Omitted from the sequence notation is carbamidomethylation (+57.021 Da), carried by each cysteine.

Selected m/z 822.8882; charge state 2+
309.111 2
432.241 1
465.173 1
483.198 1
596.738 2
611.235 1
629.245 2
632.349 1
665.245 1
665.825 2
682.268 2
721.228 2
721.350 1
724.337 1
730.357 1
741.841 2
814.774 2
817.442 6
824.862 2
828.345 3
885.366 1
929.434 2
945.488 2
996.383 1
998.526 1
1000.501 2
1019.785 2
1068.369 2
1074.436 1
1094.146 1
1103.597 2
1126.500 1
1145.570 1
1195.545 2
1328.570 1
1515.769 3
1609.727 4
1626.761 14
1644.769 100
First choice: EGQGQEAQGQLSDLGK (confident)
Modifications: none; Molecular formula: C66H109N21O28; Calculated monoisotopic mass: 1643.7751 Da; Precursor mass error: -8.0 ppm; Intensity explained: 73%; Bonds covered: 10 of 15; Measured neutral mass: 1643.762 Da; Order not fixed by the main ion series: E1-Q3, G4-Q5, L14-K16
Fragment ions: 1644.769 prec; 817.442 y8; 828.345 b8; 665.825 y13 2+; 682.268 b7-H2O; 629.245 b6; 945.488 y9; 1195.545 b12-H2O; 432.241 y4; 1328.570 b13; 1145.570 y11; 998.526 y10-H2O; 996.383 b10-NH3; 721.350 y14-NH3 2+; 611.235 b6-H2O; 632.349 y6; 885.366 b9; 1126.500 b11

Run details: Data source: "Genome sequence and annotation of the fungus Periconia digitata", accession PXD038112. In terms of species, the sample is from Periconia digitata. Recorded for this sample: strain: Y3 (CNCM I-4278); material: mycelium. Protein digestion was performed with trypsin. Data were collected on timsTOF Pro.